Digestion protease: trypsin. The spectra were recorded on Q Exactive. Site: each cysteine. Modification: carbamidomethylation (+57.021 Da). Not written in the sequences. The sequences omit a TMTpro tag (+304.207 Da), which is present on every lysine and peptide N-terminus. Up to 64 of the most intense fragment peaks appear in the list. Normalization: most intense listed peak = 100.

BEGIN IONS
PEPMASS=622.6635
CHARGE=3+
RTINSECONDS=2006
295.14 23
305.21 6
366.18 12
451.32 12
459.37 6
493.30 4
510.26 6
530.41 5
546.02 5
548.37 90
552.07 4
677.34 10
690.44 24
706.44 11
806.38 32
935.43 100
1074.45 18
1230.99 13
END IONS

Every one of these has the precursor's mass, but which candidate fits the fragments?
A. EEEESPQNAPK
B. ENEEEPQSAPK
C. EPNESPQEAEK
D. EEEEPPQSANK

Choice B (ENEEEPQSAPK). Ion matches (b and y): 2 for A, 6 for B, 1 for C and 1 for D.

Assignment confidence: confident, 99%
Peak labels: 305.21 (intact tag) | 451.32 (y1) | 548.37 (y2) | 677.34 (b3) | 706.44 (y4) | 806.38 (b4) | 935.43 (b5)